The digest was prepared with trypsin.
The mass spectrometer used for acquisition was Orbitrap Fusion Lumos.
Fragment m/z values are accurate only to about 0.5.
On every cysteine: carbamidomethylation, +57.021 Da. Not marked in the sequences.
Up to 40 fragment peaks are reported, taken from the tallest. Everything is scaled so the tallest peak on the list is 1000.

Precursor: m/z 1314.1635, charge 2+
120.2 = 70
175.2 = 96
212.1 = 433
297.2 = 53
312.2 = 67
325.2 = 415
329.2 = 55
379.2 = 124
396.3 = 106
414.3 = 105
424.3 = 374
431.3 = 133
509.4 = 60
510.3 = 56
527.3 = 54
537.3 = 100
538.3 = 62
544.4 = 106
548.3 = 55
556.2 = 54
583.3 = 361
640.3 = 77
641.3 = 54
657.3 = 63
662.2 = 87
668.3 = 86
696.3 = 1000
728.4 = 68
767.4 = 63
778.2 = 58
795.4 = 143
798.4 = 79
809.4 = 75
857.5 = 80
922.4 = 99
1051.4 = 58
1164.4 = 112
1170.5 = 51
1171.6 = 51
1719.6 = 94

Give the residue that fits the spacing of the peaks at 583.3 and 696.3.
The spacing comes out at 113.0. That corresponds to leucine or isoleucine (L/I), residue mass 113.1.

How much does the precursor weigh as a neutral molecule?
Evaluating 2 × (m/z − 1.00728) gives 2626.312 Da.

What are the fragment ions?
175.2 = y1, 548.3 = y4, 662.2 = y5, 809.4 = y6, 922.4 = y7, 1051.4 = y8, 1164.4 = y9, 1719.6 = y14, 583.3 = b5, 696.3 = b6, 795.4 = b7, 778.2 = b7-17, 668.3 = a6, 767.4 = a7, 120.2 = Imm-F

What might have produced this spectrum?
{"[Gln->pyro-Glu]-QLFPNLVIPDLDDIELFNCNVR": "99%"}

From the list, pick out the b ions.
b5, b6 and b7.

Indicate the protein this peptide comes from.
Uncharacterized protein (SPN3US_0004, G5DE97), residues 95 to 116.

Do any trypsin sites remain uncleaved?
None present.